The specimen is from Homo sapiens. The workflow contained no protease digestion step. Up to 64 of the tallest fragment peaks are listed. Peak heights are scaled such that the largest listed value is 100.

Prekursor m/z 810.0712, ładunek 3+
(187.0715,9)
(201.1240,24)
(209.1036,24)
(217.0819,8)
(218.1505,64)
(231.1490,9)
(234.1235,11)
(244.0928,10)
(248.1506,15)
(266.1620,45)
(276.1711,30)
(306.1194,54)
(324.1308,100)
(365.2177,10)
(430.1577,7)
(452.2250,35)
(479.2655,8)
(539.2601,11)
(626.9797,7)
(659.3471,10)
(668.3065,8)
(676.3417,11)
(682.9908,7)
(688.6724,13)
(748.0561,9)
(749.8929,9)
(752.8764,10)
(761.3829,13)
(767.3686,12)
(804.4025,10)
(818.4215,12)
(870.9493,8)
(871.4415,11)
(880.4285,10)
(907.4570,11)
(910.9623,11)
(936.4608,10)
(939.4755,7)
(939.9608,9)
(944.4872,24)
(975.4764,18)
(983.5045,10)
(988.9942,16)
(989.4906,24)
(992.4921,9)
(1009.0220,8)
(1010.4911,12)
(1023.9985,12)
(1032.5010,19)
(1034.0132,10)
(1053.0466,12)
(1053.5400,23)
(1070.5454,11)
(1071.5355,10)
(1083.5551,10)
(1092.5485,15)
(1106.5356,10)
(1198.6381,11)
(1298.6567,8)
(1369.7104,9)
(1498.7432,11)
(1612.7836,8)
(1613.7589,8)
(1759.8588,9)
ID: DAHKSEVAHRFKDLGEENFKA
Assignment confidence: near certain
Other candidates: n/a
Modifications: none; Molecular formula: C106H162N32O34; Calculated monoisotopic mass: 2427.1931 Da; Intensity explained: 65%; Backbone bonds with an ion: 12 of 20; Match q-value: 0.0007; From protein: Albumin (ALB, P02768); Location: 25-45; Species: Homo sapiens
Peak assignments: 218.1505 y2; 365.2177 y3; 479.2655 y4; 907.4570 y8; 988.9942 y17++; 1053.0466 y18++; 748.0561 y19+++; 187.0715 b2; 324.1308 b3; 452.2250 b4; 539.2601 b5; 668.3065 b6; 767.3686 b7; 975.4764 b9; 761.3829 b13++; 910.9623 b16++; 1032.5010 b18++; 201.1240 y2-NH3; 936.4608 y16-H2O++; 306.1194 b3-H2O; 752.8764 b13-NH3++; 1023.9985 b18-NH3++; 804.4025 precursor-NH3+++; 209.1036 internal AH; 217.0819 internal SE; 244.0928 internal EN; 266.1620 internal HK; 276.1711 internal FK; 430.1577 internal GEEN; 989.4906 y17++ isotope; 1053.5400 y18++ isotope